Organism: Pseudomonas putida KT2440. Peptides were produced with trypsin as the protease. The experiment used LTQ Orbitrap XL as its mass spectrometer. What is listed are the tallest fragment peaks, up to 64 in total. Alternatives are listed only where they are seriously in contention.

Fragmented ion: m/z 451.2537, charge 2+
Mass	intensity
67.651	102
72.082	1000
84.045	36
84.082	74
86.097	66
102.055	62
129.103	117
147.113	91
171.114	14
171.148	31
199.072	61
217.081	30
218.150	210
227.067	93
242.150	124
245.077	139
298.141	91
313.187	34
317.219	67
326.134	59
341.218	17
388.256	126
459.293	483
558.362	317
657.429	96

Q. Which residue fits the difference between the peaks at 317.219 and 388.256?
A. A gap of 71.037 fits alanine (A), residue mass 71.037.

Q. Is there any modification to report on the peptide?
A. No modifications to list.

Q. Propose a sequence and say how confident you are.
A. EDVVAAVAK
P(correct): 99%
Could also be: none close

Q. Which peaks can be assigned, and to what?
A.
y1	147.11
y2	218.15
y3	317.22
y4	388.26
y5	459.29
y6	558.36
y7	657.43
b2	245.08
y1-H2O	129.10
b2-H2O	227.07
b3-H2O	326.13
a1	102.06
a2	217.08
int(VA)	171.11
int(VAA)	242.15
int(AAVA)	313.19
int(VVAA)	341.22
imm. V	72.08
imm. E-H2O	84.05
imm. K-NH3	84.08

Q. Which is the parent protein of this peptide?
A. Dihydrolipoyllysine-residue succinyltransferase component of 2-oxoglutarate dehydrogenase complex (sucB, Q88FB0), residues 139 to 147.